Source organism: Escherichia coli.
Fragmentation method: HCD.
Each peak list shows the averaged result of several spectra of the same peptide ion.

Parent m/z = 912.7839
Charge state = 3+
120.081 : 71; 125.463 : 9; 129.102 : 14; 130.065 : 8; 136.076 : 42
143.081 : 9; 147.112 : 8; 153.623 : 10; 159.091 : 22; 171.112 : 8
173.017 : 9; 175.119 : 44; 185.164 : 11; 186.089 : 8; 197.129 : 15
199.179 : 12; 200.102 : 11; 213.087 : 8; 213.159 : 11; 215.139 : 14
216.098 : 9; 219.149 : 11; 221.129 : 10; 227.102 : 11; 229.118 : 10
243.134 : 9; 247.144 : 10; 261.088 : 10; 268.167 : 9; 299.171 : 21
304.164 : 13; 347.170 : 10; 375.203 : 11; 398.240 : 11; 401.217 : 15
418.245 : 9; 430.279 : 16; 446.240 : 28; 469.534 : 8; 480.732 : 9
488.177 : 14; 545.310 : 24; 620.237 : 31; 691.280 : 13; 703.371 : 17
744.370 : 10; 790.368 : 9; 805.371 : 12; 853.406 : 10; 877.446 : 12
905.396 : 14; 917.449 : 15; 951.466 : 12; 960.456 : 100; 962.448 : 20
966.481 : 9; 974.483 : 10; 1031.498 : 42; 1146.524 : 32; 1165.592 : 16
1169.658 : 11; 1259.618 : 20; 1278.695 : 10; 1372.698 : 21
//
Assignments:
  175.119 y1 +R
  430.279 y4 +GVV
  703.371 y7 +SGE
  960.456 y9 +PC(cam)
  480.732 y9²⁺
  1031.498 y10 +A
  1146.524 y11 +D
  1259.618 y12 +L
  1372.698 y13 +L
  247.144 b2 +VF
  304.164 b3 +G
  375.203 b4 +A
  446.240 b5 +A
  545.310 b6 +V
  219.149 a2
  418.245 a5
  143.081 internal AA
  171.112 internal AV
  197.129 internal VP
  200.102 internal GAA
  227.102 internal PE
  229.118 internal LD
  268.167 internal AVP
  299.171 internal GAAV
  347.170 internal FGAA
  120.081 immonium F
Ranked matches:
1. VFGAAVPEM(ox)FDAILLDAPC(cam)SGEGVVR (0.99)
PTMs: oxidation on M9 and carbamidomethylation on C19 | Calculated mass: 2735.3299 Da | Matched intensity: 55% | Source protein: Ribosomal RNA small subunit methyltransferase F (rsmF, P76273) | Position in protein: 179-204